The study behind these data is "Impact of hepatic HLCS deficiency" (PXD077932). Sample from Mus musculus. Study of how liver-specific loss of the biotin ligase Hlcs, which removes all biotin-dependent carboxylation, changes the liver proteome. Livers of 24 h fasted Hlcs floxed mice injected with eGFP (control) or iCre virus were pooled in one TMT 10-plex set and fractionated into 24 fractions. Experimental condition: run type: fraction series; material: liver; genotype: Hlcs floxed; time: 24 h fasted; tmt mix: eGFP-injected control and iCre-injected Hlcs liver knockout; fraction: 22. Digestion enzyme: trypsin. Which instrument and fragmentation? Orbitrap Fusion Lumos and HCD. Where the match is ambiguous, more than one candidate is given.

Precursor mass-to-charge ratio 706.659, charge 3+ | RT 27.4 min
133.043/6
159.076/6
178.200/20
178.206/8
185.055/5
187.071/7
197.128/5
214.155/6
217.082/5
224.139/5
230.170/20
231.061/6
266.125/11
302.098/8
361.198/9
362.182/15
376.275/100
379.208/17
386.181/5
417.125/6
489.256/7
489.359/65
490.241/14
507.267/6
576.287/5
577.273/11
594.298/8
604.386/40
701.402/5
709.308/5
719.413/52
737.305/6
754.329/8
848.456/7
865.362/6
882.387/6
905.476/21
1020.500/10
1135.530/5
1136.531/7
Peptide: QLHQSC[+57.0215]QTDDGEDDLK[+229.1629] - almost certain, 99%
Modifications: carbamidomethylation on C6 and a TMT 6/10/11-plex tag on K16
Explained intensity: 92%
From protein: COP9 signalosome complex subunit 2 (Cops2, P61202)
Location: 174-189
Species: Mus musculus
Explained peaks: 133.04 immonium C(cam) | 159.08 internal GE-CO | 187.07 internal GE | 214.16 a2+ | 217.08 internal TD | 224.14 b2-H2O+ | 230.17 whole tag | 231.06 internal DD | 266.13 internal HQ | 302.10 internal DGE | 361.20 b3-H2O+ | 362.18 b3-NH3+ | 376.28 y1+ | 379.21 b3+ | 417.13 internal DDGE | 489.26 b4-H2O+ | 489.36 y2+ | 490.24 b4-NH3+ | 507.27 b4+ | 576.29 b5-H2O+ | 577.27 b5-NH3+ | 594.30 b5+ | 604.39 y3+ | 701.40 y4-H2O+ | 719.41 y4+ | 737.31 b6-NH3+ | 754.33 b6+ | 848.46 y5+ | 865.36 b7-NH3+ | 882.39 b7+ | 905.48 y6+ | 1020.50 y7+ | 1135.53 y8+ | 1136.53 y8+ 13C